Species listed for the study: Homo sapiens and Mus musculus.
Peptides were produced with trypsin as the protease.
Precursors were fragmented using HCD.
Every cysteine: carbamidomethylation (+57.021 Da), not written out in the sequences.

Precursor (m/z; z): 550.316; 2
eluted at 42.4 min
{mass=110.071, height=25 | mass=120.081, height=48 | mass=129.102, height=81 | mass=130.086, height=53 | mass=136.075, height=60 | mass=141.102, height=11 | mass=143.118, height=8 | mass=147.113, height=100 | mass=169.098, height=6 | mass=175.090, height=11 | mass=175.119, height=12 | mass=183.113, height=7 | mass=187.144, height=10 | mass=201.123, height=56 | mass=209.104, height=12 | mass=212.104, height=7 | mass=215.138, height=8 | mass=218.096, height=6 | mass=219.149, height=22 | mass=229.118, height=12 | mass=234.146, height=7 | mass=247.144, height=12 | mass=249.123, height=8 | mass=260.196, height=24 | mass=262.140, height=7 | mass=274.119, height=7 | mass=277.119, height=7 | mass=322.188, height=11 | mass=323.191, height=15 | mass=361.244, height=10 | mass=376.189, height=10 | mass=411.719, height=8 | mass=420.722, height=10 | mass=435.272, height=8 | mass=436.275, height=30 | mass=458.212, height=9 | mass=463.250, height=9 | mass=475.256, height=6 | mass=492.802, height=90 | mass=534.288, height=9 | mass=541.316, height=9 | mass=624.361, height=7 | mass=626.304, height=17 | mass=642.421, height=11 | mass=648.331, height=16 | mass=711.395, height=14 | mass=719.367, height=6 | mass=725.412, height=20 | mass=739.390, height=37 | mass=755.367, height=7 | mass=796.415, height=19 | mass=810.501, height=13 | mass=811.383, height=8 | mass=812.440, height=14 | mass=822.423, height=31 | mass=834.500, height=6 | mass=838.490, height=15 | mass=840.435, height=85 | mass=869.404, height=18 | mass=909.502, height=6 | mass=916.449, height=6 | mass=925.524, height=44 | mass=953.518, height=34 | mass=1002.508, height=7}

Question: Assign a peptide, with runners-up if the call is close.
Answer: DWRPAITIK
Estimated probability: 99%

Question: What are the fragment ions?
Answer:
147.113 → y1
492.802 → y8^2
840.435 → b7
129.102 → y1-H2O
130.086 → y1-NH3
925.524 → a8
739.390 → b6
953.518 → b8
822.423 → b7-H2O
260.196 → y2
626.304 → b5
711.395 → a6
812.440 → a7
141.102 → internal PA-CO
642.421 → y6
361.244 → y3
187.144 → internal IT-CO
420.722 → b7^2
458.212 → b3
541.316 → prec-H2O^2
411.719 → b7-H2O^2
215.138 → internal IT
274.119 → a2
169.098 → internal PA
Probably mixed in: FVEVMTEYNATQSK, charge 3, m/z 549.59; its peaks: y2 234.146, b2 247.144, b3 376.189, y4 463.250, b4 475.256, y5 534.288, y6 648.331